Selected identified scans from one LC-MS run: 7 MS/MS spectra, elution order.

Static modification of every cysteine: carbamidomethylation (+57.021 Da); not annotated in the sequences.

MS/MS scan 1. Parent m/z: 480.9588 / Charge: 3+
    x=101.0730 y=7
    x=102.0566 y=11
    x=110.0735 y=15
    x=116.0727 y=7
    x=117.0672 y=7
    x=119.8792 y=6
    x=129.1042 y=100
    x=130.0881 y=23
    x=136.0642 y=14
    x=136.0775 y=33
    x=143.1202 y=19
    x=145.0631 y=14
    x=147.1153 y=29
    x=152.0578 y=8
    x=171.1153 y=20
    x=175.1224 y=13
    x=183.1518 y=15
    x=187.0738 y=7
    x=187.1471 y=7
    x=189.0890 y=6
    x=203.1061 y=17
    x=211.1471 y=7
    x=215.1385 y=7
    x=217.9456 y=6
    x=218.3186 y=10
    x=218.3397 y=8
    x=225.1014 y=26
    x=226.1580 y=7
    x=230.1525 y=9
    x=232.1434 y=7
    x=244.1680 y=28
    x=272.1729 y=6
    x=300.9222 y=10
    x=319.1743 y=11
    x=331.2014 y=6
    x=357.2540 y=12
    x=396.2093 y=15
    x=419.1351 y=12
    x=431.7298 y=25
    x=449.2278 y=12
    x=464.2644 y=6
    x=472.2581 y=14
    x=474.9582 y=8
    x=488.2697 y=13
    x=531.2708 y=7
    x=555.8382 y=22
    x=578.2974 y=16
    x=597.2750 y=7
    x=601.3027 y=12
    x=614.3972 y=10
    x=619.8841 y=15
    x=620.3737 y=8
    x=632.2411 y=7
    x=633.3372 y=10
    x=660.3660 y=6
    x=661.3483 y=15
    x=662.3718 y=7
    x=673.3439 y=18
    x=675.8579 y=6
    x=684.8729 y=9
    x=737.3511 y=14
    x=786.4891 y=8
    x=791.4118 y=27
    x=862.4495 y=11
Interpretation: TTKPINTAEKPIK, probability 0.90
What each peak is:
y1-H2O: 129.1042
y1: 147.1153
y1-NH3: 130.0881
y10++: 555.8382
b2: 203.1061
y11++: 619.8841
y3: 357.2540
E immonium: 102.0566
y5: 614.3972
y7: 786.4891
p-H2O+++: 474.9582
b3: 331.2014

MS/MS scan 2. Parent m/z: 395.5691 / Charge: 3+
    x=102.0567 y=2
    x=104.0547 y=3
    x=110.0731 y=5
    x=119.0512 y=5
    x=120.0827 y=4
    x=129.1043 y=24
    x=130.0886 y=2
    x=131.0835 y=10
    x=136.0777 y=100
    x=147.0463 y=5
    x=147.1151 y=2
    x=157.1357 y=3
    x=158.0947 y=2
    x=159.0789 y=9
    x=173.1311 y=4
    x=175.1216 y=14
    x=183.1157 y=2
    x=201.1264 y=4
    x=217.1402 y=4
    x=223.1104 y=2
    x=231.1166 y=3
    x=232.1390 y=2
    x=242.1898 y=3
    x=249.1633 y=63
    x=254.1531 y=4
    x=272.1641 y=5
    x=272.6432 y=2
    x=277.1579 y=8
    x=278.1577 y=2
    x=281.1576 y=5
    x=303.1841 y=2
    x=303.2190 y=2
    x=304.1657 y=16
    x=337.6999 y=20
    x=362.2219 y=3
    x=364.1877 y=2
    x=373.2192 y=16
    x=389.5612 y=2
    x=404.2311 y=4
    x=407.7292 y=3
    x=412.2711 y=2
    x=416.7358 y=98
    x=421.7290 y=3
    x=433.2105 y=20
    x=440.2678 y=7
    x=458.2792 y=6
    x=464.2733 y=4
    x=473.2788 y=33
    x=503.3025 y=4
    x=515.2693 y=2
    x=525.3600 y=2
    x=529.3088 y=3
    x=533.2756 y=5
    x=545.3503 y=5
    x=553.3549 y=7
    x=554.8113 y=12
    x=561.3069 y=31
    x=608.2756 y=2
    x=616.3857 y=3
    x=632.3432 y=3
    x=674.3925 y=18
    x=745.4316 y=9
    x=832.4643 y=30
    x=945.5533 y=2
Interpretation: RSPVIVETGAR, probability 0.90
What each peak is:
y7++: 373.2192
y1: 175.1216
y7: 745.4316
b5: 553.3549
b4: 440.2678
y5: 533.2756
y4: 404.2311
y6: 632.3432
a4: 412.2711
y3: 303.1841
a5: 525.3600
y1-NH3: 158.0947
E immonium: 102.0567
y5-H2O: 515.2693
p-H2O+++: 389.5612

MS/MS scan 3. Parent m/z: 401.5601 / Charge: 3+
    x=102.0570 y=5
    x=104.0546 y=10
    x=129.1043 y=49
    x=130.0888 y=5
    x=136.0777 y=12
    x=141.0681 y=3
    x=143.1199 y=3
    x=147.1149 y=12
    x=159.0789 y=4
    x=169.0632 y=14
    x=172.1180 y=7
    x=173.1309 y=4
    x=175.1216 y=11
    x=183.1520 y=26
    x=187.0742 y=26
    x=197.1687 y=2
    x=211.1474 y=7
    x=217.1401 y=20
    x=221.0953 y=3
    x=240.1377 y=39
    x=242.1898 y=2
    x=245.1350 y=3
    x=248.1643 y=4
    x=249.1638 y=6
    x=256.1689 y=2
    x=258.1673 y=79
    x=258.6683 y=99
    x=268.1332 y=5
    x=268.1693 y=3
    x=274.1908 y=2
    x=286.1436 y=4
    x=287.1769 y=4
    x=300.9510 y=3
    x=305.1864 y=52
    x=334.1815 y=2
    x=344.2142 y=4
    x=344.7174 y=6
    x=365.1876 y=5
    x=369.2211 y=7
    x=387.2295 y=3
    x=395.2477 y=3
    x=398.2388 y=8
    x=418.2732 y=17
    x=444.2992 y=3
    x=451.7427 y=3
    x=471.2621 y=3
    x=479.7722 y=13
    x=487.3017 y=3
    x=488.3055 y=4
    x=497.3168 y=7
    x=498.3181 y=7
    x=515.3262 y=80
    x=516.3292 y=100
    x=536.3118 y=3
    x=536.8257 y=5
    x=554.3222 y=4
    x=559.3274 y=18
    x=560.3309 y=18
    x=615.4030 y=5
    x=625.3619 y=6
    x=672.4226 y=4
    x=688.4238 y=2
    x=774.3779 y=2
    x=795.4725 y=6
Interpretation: MLYGLANHKR, probability 0.90
What each peak is:
a2: 217.1401
y8++: 479.7722
Y immonium: 136.0777
y1: 175.1216
M immonium: 104.0546
y7++: 398.2388
y7: 795.4725
y5: 625.3619
y4: 554.3222
y8-NH3++: 471.2621
b2: 245.1350
y9++: 536.3118
Looks chimeric with: EGVPIGTK (2+), giving y1 147.1149, b2 187.0742, y2 248.1643, b3 286.1436, y3 305.1864, y4 418.2732, y5 515.3262

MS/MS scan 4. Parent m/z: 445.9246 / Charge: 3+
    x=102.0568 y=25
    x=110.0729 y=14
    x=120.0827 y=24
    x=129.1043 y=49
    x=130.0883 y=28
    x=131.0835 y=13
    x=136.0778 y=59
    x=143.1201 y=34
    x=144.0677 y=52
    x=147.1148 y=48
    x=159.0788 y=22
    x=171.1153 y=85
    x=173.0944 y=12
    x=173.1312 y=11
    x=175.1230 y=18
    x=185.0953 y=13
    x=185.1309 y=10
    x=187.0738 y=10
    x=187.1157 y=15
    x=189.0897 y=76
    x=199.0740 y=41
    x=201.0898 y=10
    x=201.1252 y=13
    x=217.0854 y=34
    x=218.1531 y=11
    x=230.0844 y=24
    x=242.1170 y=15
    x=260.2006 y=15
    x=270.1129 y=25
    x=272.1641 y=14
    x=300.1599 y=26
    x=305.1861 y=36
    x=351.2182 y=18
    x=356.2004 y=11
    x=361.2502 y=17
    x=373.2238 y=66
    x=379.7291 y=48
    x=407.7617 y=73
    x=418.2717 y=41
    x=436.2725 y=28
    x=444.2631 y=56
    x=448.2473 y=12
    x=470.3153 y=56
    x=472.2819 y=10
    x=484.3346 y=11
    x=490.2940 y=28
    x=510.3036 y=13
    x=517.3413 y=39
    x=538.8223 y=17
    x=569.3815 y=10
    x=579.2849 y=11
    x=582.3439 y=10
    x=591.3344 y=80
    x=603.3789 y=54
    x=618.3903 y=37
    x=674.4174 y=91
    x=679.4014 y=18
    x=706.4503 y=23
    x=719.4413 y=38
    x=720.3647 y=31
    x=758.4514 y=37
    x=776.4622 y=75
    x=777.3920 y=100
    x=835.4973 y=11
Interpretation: ASTGAIEHVPVVR, probability 0.90
What each peak is:
y4: 470.3153
E immonium: 102.0568
y6: 706.4503
b2: 159.0788
y1: 175.1230
y10++: 538.8223
b3-H2O: 242.1170
H immonium: 110.0729
a2: 131.0835
y7: 835.4973
y5: 569.3815
Looks chimeric with: LGTTVLSAK (2+), giving y1 147.1148, b2 171.1153, y2 218.1531, b3 272.1641, y3 305.1861, y4 418.2717, b5 472.2819, y5 517.3413, y6 618.3903, y7 719.4413, y8 776.4622

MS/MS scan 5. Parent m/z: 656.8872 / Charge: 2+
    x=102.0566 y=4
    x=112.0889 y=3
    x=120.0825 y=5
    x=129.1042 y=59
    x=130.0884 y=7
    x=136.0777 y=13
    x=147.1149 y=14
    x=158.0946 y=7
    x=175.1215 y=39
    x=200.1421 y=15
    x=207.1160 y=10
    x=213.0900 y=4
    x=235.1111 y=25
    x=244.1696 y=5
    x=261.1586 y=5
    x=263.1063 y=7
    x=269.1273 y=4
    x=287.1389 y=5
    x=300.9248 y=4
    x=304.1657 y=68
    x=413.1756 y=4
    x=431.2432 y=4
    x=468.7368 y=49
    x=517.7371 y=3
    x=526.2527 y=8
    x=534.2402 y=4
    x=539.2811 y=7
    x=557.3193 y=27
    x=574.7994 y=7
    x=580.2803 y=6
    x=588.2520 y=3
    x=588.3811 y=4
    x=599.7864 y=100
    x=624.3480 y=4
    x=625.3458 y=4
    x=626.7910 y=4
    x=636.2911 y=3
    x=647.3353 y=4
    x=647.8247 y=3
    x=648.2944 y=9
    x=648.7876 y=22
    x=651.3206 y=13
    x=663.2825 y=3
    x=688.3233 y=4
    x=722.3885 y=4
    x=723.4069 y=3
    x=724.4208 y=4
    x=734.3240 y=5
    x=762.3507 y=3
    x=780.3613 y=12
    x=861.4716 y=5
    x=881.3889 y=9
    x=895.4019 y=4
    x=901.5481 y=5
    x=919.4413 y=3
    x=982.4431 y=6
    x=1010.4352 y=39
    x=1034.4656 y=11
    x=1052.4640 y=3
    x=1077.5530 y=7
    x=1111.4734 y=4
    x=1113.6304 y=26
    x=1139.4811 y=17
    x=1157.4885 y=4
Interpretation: AKPDAEITIINK, probability 0.90
What each peak is:
y1-H2O: 129.1042
y10++: 557.3193
y10: 1113.6304
b2: 200.1421
y1: 147.1149
y1-NH3: 130.0884
y2: 261.1586
y8: 901.5481
y5: 588.3811
E immonium: 102.0566
Looks chimeric with: DFDREAFEER (2+), giving y1 175.1215, b2 263.1063, y2 304.1657, b4 534.2402, y4 580.2803, y5 651.3206, b5 663.2825, b6 734.3240, y6 780.3613, b7 881.3889, b8 1010.4352, b9 1139.4811

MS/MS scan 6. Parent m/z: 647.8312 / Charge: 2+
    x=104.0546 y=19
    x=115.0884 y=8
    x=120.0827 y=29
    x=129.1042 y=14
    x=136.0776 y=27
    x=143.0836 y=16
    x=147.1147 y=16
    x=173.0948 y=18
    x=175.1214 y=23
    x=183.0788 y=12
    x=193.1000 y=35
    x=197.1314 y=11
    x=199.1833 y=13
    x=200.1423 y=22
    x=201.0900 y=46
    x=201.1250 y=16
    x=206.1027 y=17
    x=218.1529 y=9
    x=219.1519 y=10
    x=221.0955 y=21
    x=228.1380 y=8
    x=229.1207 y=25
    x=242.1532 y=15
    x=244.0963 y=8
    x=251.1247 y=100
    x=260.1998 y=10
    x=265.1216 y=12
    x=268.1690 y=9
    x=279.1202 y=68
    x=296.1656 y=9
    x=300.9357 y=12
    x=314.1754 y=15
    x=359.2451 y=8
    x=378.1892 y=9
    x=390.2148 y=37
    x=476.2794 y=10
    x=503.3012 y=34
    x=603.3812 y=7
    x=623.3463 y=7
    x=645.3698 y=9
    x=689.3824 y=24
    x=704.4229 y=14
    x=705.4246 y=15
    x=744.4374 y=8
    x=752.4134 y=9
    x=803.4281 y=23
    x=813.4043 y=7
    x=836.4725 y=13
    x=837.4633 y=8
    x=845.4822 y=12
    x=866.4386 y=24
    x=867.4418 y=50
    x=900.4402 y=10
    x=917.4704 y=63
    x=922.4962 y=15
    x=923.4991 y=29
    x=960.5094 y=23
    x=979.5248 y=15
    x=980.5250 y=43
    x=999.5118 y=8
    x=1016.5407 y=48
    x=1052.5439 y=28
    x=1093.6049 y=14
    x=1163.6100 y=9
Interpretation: MFVNNWLSQR, probability 0.99
What each peak is:
a2: 251.1247
b2: 279.1202
y7: 917.4704
y8: 1016.5407
y3: 390.2148
y4: 503.3012
F immonium: 120.0827
y5: 689.3824
y6: 803.4281
y1: 175.1214
M immonium: 104.0546
y7-NH3: 900.4402
y9: 1163.6100
b3: 378.1892
y8-NH3: 999.5118
Looks chimeric with: EAIIDQFSELK (2+), giving y1 147.1147, b2 201.0900, y2 260.1998, b3 314.1754, y4 476.2794, y5 623.3463, y7 866.4386, y8 979.5248

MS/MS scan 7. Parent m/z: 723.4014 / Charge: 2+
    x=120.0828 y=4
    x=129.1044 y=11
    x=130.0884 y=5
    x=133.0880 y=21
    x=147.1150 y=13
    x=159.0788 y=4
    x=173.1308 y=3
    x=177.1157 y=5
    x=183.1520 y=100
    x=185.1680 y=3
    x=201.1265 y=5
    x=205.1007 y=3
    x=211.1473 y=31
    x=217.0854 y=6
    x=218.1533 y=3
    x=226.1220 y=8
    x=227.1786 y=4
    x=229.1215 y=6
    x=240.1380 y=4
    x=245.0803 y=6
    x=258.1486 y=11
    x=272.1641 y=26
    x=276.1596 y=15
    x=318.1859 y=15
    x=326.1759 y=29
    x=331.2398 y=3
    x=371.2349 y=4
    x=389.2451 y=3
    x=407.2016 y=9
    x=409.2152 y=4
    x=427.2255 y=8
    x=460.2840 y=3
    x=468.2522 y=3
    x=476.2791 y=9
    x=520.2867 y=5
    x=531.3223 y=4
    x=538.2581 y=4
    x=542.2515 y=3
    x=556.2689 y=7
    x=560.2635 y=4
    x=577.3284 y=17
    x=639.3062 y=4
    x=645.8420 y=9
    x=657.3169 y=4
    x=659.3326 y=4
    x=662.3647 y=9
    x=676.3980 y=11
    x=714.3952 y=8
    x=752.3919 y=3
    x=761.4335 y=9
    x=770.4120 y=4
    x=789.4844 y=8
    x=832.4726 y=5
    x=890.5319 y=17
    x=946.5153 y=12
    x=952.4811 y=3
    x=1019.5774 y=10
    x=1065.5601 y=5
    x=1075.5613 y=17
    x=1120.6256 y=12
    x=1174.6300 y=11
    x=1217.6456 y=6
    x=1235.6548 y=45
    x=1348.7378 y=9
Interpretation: TGIVENAVMAELAK, probability 0.99
What each peak is:
b3: 272.1641
y10: 1075.5613
y1: 147.1150
y9: 946.5153
y11: 1174.6300
y1-H2O: 129.1044
y7: 761.4335
y6: 662.3647
p-H2O++: 714.3952
y8: 832.4726
y2-NH3: 201.1265
y1-NH3: 130.0884
y5: 531.3223
b2: 159.0788
b4: 371.2349
y4: 460.2840
y2: 218.1533
y3: 331.2398

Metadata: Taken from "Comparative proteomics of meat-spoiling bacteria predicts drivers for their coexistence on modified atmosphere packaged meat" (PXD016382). Conditions of this sample: material: bacterial cells; medium: meat simulation medium; time: exponential growth phase. Digested with trypsin. Mass spectrometer Q Exactive HF-X, fragmentation HCD.